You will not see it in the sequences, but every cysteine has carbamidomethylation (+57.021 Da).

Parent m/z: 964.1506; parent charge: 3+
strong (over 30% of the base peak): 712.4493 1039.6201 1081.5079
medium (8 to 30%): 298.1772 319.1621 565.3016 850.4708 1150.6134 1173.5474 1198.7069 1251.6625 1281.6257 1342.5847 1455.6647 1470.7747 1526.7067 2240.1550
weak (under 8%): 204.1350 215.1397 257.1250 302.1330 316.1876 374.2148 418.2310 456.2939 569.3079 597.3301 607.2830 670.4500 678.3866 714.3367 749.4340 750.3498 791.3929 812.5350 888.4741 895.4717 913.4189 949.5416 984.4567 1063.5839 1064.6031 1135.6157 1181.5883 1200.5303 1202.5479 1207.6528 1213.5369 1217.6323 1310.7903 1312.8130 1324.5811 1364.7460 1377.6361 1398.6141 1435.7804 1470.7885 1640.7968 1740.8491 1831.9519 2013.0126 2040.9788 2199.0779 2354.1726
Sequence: VDSASEFKGYEELALTSNVTALFVDGK
Confidence: 0.99
Modifications: none
Theoretical neutral mass: 2889.4284 Da
Matched intensity: 34%
Cleavages seen: 16 of 26
Species: Enterobacter cloacae
Residues whose order the peaks leave open: V1-S3, A4-E11, G26-K27
Marked peaks: {"y2": 204.1350, "y3": 319.1621, "y4": 418.2310, "y5": 565.3016, "y6": 678.3866, "y7": 749.4340, "y8": 850.4708, "y9": 949.5416, "y10": 1063.5839, "y11": 1150.6134, "y12": 1251.6625, "y13": 1364.7460, "y14": 1435.7804, "b3": 302.1330, "b11": 1213.5369, "b11^2+": 607.2830, "b12": 1342.5847, "b13": 1455.6647, "b14": 1526.7067, "b16": 1740.8491, "b19": 2040.9788, "y17-17^2+": 895.4717, "b12-18": 1324.5811}

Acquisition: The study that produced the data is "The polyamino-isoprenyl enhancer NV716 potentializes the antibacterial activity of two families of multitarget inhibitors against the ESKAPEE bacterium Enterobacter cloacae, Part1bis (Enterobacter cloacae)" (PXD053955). Organism(s): Enterobacter cloacae. The sample: strain: ATCC 23355; material: cell lysate; extract: streptavidin enrichment of click-labelled proteins. The protease used was trypsin. Instrument for these spectra: Q Exactive Plus. Fragment m/z values are singly charged equivalents where a charge could be assigned, and as recorded otherwise.